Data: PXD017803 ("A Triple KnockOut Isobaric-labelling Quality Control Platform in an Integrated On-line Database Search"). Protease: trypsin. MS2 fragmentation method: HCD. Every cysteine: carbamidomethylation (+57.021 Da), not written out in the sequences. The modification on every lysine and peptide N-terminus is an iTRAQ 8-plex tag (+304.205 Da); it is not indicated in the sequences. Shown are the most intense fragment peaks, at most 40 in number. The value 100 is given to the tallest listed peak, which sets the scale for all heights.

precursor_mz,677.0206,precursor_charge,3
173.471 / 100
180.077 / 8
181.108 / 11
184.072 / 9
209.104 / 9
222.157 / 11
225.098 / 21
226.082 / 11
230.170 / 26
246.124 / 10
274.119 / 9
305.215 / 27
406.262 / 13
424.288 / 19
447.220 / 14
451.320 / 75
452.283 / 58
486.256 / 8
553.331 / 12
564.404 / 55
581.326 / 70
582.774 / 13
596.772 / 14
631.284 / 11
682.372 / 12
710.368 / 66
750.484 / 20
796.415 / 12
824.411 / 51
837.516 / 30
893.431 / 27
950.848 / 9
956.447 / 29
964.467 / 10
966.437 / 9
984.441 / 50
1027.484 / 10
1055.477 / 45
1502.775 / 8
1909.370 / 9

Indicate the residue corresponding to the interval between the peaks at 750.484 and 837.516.
The gap is 87.032, which matches serine (S), residue mass 87.032.

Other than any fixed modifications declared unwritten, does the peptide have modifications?
No, none to report.

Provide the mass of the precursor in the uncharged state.
Neutral mass: 2028.040 Da; formula: (m/z − 1.00728) × 3.

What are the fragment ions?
{"451.32": "y1 +K", "564.40": "y2 +I", "750.48": "y3 +W", "837.52": "y4 +S", "452.28": "b1 +F", "581.33": "b2 +E", "710.37": "b3 +E", "824.41": "b4 +N", "984.44": "b5 +C", "1055.48": "b6 +A", "596.77": "b7(2+) +H", "966.44": "b5-18", "631.28": "b8-18(2+)", "424.29": "a1", "553.33": "a2", "682.37": "a3", "796.42": "a4", "956.45": "a5", "1027.48": "a6", "181.11": "int. AH-28", "209.10": "int. AH", "225.10": "int. HS", "246.12": "int. SW-28", "274.12": "int. SW", "305.22": "intact tag"}

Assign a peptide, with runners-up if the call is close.
FEENCAHSWIK, probability 0.99

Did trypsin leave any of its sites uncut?
Zero.